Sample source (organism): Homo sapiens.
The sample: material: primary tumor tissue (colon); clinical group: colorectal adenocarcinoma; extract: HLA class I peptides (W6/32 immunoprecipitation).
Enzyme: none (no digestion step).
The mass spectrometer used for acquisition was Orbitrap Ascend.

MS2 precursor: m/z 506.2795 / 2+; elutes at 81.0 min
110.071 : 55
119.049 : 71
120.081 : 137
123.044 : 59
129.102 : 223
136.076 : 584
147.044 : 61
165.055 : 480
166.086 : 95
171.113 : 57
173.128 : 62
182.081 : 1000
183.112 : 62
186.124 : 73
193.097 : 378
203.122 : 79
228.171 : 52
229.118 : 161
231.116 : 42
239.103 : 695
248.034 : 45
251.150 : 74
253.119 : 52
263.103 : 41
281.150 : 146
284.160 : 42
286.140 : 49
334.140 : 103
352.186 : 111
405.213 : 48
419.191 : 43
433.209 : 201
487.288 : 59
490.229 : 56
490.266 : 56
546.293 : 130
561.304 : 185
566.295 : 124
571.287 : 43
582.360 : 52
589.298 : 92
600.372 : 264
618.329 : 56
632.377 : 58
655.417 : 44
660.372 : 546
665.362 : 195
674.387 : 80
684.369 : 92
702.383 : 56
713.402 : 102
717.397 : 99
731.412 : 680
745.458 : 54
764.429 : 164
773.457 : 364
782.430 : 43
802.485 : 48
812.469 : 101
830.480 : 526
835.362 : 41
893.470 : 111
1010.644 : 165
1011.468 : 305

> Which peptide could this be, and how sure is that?
VKFDAVIGY (almost certain)

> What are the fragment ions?
182.081 → y(1)
239.103 → y(2)
352.186 → y(3)
228.171 → b(2)
490.266 → b(4)
561.304 → b(5)
660.372 → b(6)
773.457 → b(7)
830.480 → b(8)
812.469 → b(8)-H2O
632.377 → a(6)
745.458 → a(7)
802.485 → a(8)
171.113 → int AV
263.103 → int FD
286.140 → int DAV
334.140 → int FDA
433.209 → int FDAV
120.081 → immonium F
136.076 → immonium Y

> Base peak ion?
The peak at m/z 182.081 belongs to y(1), i.e. the last residue (Y), charge 1+.

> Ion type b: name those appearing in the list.
b2, b4, b5, b6, b7 and b8.

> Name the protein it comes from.
Estradiol 17-beta-dehydrogenase 11 (HSD17B11, Q8NBQ5), residues 287 to 295.